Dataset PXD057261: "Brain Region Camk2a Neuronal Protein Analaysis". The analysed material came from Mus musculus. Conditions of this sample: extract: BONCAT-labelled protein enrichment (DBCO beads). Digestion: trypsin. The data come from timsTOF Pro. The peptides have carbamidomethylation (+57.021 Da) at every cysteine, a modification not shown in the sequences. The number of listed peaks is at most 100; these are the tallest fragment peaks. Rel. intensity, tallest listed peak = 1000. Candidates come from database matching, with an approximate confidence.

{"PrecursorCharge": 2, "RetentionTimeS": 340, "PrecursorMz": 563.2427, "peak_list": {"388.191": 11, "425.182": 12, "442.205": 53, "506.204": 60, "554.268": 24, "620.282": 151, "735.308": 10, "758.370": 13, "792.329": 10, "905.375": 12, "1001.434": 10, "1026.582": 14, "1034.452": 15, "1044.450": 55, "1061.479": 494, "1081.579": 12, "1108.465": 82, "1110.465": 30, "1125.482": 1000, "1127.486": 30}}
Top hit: RSM[Oxidation]DPSCTR
Est. probability: 0.90
Elemental formula: C41H72N16O17S2; Calculated mass: 1124.4703 Da; Mass error: +0.5 ppm; Matched intensity: 61%; Backbone bonds with an ion: 2 of 8; Protein match: Myeloid-associated differentiation marker (Myadm, O35682); Species: Mus musculus; Precursor neutral mass: 1124.471 Da; Residues the ladder does not order: R1-M3, P5-R9
Fragment assignments: 442.205 b4-CH4SO, 506.204 b4, 620.282 y5, 735.308 y6, 905.375 y8-CH4SO, 1125.482 prec